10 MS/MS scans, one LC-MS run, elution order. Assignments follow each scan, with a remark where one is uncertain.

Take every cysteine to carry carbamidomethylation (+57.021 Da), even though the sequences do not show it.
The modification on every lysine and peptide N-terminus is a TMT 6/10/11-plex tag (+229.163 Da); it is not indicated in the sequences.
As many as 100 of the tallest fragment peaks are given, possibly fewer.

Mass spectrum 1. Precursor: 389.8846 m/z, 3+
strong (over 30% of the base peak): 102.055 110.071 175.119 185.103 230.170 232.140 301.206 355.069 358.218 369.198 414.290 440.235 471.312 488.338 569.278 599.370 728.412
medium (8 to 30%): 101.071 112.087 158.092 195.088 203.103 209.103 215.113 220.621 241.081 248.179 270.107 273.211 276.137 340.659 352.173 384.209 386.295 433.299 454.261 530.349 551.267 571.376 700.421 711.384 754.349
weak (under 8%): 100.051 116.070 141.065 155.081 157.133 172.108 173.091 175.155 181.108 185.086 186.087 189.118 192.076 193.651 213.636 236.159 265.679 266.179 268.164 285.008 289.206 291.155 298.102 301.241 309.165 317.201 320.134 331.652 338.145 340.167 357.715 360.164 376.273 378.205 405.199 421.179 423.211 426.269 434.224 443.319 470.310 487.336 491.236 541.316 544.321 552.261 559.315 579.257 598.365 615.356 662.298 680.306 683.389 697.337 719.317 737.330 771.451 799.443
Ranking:
1. ALGQEAHGR | 0.90
Error: -3.4 ppm; Matched intensity: 75%
Peak assignments:
101.071: imm(Q)
102.055: imm(E)
110.071: imm(H)
112.087: imm(R-NH3)
158.092: y1-NH3
175.119: y1
181.108: internal-AH-CO
185.103: y3(2+)
186.087: internal-GQ
195.088: internal-HG
209.103: internal-AH
215.113: y2-NH3
220.621: y4(2+)
230.170: tag ion
232.140: y2
273.211: a1
276.137: y5-H2O(2+)
301.206: b1
320.134: internal-EAH-H2O
338.145: internal-EAH
340.167: y6-H2O(2+)
340.659: y6-NH3(2+)
352.173: y3-NH3
369.198: y3
384.209: p-NH3(3+)
386.295: a2
414.290: b2
423.211: y4-NH3
434.224: y8(2+)
440.235: y4
443.319: a3
471.312: b3
551.267: y5-H2O
569.278: y5
571.376: a4
599.370: b4
680.306: y6-NH3
697.337: y6
700.421: a5
711.384: b5-NH3
728.412: b5
737.330: y7-NH3
771.451: a6
799.443: b6

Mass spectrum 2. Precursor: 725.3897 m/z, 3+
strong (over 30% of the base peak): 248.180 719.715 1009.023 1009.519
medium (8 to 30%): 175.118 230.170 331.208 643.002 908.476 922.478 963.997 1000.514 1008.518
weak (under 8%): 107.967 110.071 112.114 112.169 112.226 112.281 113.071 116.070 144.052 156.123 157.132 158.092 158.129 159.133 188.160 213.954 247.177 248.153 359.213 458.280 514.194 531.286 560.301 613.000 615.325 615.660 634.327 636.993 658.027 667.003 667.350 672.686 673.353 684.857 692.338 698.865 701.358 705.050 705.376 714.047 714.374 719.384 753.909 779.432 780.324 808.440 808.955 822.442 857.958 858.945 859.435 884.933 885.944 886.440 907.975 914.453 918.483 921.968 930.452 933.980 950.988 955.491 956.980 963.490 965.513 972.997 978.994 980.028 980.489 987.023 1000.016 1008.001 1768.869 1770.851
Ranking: no peptide assigned

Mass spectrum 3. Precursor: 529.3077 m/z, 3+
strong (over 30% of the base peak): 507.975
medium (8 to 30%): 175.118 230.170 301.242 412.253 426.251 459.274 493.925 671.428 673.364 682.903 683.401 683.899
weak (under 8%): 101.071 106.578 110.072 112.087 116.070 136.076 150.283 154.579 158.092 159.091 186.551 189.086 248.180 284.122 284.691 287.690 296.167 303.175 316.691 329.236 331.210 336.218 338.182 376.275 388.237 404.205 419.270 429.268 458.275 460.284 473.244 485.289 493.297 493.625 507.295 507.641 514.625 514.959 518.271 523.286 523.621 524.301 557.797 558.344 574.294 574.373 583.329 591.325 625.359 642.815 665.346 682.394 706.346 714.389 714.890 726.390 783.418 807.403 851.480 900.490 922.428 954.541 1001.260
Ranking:
1. VM(ox)RPGEPPTK | 0.40
Peak assignments:
112.087: imm(R-NH3)
230.170: tag ion
287.690: y3(2+)
301.242: a1
316.691: b3(2+)
329.236: b1
336.218: y4(2+)
376.275: y1
507.975: p-CH4SO(3+)
574.373: y3
671.428: y4
954.541: y7

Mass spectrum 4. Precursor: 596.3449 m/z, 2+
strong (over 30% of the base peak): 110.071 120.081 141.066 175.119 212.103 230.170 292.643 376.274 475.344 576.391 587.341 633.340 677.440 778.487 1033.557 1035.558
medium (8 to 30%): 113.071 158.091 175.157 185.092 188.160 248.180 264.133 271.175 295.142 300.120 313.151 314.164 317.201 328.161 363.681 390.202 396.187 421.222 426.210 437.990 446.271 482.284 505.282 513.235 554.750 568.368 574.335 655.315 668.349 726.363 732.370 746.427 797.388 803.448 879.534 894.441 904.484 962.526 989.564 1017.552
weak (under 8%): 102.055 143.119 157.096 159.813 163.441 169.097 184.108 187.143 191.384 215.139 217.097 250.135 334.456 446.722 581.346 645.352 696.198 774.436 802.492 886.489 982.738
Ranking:
1. STSQIGTLR | 0.95
Error: -5.8 ppm; Matched intensity: 24%
Peak assignments:
158.091: y1-NH3
175.119: y1
230.170: tag ion
271.175: y2-NH3
317.201: b1
446.271: y4
505.282: b3
587.341: p-H2O(2+)
633.340: b4
746.427: b5
803.448: b6
886.489: b7-H2O
904.484: b7

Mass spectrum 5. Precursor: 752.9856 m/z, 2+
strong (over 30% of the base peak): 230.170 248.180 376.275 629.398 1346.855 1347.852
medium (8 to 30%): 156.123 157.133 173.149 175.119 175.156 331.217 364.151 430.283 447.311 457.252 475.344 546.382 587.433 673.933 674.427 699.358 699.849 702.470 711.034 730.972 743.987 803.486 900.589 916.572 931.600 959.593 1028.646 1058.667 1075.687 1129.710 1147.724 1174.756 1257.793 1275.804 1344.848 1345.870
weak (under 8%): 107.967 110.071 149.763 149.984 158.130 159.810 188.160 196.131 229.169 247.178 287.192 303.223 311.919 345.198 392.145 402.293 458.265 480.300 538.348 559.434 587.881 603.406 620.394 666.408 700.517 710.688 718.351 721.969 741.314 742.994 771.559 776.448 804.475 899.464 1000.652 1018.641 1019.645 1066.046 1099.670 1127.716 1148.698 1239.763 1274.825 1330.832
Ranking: unknown

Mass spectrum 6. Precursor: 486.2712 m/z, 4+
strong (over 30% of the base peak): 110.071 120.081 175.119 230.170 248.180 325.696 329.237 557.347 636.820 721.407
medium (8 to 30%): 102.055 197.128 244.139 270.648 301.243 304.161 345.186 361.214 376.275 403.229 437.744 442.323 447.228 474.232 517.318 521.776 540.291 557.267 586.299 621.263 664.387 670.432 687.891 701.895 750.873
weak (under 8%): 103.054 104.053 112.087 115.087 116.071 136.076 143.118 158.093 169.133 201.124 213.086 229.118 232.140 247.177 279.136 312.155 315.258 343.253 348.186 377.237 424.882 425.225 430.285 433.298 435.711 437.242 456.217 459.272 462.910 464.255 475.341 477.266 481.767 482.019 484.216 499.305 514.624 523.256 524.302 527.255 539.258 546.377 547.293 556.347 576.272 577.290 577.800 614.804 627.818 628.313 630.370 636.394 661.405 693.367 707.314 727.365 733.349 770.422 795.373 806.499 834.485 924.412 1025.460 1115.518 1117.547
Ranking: unknown

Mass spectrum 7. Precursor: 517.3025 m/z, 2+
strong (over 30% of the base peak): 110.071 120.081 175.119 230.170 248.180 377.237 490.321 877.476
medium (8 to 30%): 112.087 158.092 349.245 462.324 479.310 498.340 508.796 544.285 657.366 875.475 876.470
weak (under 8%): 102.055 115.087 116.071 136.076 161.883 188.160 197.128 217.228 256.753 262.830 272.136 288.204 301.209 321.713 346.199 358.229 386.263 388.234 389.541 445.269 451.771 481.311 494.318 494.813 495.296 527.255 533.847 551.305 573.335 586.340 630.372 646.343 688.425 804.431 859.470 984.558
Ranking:
1. FLPTGNR | 0.35
Peak assignments:
112.087: imm(R-NH3)
120.081: imm(F)
158.092: y1-NH3
175.119: y1
230.170: tag ion
272.136: y2-NH3
349.245: a1
377.237: b1
462.324: a2
490.321: b2
508.796: p-NH3(2+)
527.255: y5-NH3
544.285: y5
657.366: y6
688.425: b4

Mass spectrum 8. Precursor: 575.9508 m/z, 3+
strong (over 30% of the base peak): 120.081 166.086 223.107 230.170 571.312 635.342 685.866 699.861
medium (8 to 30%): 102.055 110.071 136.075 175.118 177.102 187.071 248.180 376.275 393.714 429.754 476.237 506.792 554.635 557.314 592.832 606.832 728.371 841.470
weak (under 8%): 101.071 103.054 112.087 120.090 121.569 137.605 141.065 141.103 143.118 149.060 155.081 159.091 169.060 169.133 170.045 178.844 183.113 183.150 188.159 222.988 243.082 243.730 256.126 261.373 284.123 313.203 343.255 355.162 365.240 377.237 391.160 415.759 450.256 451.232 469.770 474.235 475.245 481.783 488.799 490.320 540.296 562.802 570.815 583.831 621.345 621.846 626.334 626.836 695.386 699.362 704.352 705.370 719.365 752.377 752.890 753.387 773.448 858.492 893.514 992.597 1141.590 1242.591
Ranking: no confident match

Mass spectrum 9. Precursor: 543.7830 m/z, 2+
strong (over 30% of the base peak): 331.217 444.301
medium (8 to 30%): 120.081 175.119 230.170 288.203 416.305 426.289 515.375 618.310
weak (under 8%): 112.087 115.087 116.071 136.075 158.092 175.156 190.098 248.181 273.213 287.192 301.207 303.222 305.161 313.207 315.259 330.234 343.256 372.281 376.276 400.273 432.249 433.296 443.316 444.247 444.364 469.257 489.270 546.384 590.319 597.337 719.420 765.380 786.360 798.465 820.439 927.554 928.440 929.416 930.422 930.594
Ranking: no reliable match

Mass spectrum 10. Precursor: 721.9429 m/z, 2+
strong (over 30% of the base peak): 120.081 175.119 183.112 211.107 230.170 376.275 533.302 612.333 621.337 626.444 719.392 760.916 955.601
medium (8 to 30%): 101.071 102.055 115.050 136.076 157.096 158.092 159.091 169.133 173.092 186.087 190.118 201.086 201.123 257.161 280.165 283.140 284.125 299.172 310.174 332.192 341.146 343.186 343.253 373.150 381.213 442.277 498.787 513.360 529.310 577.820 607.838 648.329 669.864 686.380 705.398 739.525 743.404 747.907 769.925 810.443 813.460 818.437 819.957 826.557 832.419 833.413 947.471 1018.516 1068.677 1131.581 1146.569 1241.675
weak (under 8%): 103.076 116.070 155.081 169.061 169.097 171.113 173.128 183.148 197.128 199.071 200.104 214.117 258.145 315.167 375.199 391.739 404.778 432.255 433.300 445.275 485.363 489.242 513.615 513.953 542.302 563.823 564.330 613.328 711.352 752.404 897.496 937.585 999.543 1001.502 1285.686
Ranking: unassigned

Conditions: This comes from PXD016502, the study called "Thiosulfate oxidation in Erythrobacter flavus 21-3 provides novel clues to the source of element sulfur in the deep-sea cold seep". Sample organism: Qipengyuania flava. Recorded for this sample: strain: 21-3; genome: CP032228; material: cells; genotype: wild type; medium: 2216E marine broth in artificial seawater. Enzyme: trypsin. Mass spectrometer: Q Exactive Plus. Fragmentation method: HCD.